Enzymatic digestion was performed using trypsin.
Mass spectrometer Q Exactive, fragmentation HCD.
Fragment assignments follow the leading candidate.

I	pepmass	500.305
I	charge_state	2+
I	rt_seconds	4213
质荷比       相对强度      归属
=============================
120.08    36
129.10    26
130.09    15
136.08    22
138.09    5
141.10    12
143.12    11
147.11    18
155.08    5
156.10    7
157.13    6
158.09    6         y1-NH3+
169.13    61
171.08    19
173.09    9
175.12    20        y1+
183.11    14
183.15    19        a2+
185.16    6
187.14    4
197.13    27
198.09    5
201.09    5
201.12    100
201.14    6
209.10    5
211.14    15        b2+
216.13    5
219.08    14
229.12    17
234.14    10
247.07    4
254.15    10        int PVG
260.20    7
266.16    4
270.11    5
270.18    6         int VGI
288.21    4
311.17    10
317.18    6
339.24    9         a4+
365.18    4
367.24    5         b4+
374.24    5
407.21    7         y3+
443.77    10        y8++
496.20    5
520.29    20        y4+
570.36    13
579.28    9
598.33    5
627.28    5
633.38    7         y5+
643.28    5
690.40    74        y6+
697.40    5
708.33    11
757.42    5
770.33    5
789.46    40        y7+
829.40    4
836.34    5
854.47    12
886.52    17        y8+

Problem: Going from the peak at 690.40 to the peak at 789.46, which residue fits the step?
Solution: The step is 99.06; valine (V) has residue mass 99.07 and matches it.

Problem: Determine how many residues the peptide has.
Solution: Peptide length = 9 residues.

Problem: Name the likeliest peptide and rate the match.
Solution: IPVGIIMTR
Estimated probability: 99%
Not ruled out: none found